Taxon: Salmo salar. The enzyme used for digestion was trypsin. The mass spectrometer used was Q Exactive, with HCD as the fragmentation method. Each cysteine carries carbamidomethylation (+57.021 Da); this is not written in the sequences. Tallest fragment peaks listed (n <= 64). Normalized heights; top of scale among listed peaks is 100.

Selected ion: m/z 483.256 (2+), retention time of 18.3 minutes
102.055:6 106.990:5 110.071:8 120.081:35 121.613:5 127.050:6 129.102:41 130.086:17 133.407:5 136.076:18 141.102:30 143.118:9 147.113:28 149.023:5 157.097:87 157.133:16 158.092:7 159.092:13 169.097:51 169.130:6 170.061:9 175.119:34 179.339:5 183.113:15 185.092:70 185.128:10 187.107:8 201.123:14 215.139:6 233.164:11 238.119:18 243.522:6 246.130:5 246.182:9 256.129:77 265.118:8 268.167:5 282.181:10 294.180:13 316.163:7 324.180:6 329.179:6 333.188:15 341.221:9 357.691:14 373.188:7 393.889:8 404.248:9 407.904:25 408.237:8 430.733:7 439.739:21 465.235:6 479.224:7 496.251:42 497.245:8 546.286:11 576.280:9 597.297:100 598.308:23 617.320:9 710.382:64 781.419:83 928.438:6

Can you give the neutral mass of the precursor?
From (m/z − 1.00728) × 2 we get 964.497 Da.

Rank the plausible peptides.
- SPALTYGTR (0.99)

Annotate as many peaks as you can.
136.076: imm Y; 141.102: int(PA-CO); 157.097: a2; 157.133: int(AL-CO); 158.092: y1-NH3; 169.097: int(PA); 175.119: y1; 185.092: b2; 185.128: int(AL); 215.139: int(LT); 238.119: b3-H2O; 256.129: b3; 265.118: int(TY); 282.181: int(PAL); 316.163: y3-NH3; 333.188: y3; 430.733: y8-H2O++; 439.739: y8++; 479.224: y4-NH3; 496.251: y4; 597.297: y5; 710.382: y6; 781.419: y7

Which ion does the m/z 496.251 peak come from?
The identity of the m/z 496.251 peak is y4: the last 4 residues (YGTR), charge 1+.

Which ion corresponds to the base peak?
m/z 597.297, ion y5, the last 5 residues (TYGTR), charge 1+.

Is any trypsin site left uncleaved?
None were missed.

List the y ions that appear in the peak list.
y1, y3, y4, y5, y6, y7 and y8.